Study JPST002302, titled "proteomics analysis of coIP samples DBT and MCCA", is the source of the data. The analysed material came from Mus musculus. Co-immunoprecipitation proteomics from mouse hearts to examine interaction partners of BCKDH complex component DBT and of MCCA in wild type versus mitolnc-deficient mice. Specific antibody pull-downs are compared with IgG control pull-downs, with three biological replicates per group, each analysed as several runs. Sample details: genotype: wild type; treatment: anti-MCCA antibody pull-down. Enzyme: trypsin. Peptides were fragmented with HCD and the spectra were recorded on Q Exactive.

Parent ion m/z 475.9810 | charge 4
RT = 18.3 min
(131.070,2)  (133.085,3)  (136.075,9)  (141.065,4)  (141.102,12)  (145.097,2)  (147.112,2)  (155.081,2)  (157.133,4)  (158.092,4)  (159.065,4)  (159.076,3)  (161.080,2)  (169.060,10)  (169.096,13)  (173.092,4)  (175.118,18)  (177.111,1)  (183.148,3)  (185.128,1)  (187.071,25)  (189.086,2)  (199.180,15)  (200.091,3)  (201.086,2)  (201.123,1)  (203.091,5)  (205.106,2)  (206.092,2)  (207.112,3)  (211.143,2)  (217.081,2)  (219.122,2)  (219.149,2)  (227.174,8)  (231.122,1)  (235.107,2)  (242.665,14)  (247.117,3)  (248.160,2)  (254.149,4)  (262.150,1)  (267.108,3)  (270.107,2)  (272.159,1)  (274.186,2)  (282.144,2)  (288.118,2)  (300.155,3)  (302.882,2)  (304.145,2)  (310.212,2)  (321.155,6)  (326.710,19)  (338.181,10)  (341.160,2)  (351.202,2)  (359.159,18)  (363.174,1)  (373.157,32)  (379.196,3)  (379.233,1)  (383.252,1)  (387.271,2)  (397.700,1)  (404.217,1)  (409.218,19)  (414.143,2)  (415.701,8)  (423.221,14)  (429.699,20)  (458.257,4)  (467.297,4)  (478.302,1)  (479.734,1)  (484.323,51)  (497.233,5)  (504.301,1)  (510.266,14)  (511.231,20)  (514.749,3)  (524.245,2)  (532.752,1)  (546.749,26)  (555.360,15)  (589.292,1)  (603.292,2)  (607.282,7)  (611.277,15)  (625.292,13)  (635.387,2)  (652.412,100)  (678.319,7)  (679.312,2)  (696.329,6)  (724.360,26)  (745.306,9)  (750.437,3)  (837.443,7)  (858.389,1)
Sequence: HEM[+15.9949]PPHIYAIADTAYR (confident)
Molecular formula: C85H125N23O25S
Calculated mass: 1899.8938 Da
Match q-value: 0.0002
Protein's organism: Mus musculus
Precursor neutral mass: 1899.895 Da
Peak labels: imm. Y 136.075, y1-NH3 158.092, y2-NH3 2+ 161.080, y1 175.118, b2 267.108, ADT-H2O internal 270.107, ADT internal 288.118, IAD internal 300.155, y5-H2O 2+ 304.145, y2-NH3 321.155, y2 338.181, b8 3+ 341.160, b6 2+ 373.157, y3 409.218, b3 414.143, b7 2+ 429.699, y4 510.266, b8 2+ 511.231, b9 2+ 546.749, b10 2+ 603.292, y5-H2O 607.282, y5 625.292, y6-H2O 678.319, y6 696.329, b6 745.306, b7 858.389